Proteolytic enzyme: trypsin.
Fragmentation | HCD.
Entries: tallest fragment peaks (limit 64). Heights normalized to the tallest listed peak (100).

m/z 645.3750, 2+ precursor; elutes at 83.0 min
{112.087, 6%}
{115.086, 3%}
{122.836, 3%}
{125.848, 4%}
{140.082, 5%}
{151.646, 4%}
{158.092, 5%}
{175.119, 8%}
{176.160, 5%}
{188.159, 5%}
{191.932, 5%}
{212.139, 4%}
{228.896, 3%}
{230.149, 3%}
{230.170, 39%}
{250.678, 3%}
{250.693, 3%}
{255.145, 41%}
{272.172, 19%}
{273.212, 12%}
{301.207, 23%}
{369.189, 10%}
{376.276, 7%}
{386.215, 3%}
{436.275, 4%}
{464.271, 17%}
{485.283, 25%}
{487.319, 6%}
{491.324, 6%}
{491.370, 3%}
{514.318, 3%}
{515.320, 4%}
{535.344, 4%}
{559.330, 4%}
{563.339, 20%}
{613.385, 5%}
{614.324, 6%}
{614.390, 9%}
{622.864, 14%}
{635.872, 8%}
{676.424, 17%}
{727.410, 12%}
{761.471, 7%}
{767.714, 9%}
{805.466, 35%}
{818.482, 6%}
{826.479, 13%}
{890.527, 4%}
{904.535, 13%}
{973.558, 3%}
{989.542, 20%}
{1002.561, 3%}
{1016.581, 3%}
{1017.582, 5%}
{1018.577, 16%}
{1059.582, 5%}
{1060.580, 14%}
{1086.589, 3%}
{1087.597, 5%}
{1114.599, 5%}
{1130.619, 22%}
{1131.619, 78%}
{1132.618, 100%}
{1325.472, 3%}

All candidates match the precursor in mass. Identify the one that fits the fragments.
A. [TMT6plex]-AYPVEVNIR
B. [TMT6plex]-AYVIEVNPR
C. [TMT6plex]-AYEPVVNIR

B, sequence [TMT6plex]-AYVIEVNPR. How many b and y ions match? 6 for A, 15 for B and 6 for C.

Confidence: very high
Annotated peaks:
y1	175.12
y2	272.17
y3	386.22
y4	485.28
y5	614.32
y6	727.41
y7	826.48
y8	989.54
b1	301.21
b2	464.27
b3	563.34
b4	676.42
b5	805.47
b6	904.54
b7	1018.58
y1-NH3	158.09
y2-NH3	255.15
y3-NH3	369.19
a1	273.21
a2	436.28
a3	535.34
R-NH3 immonium	112.09
intact tag	230.17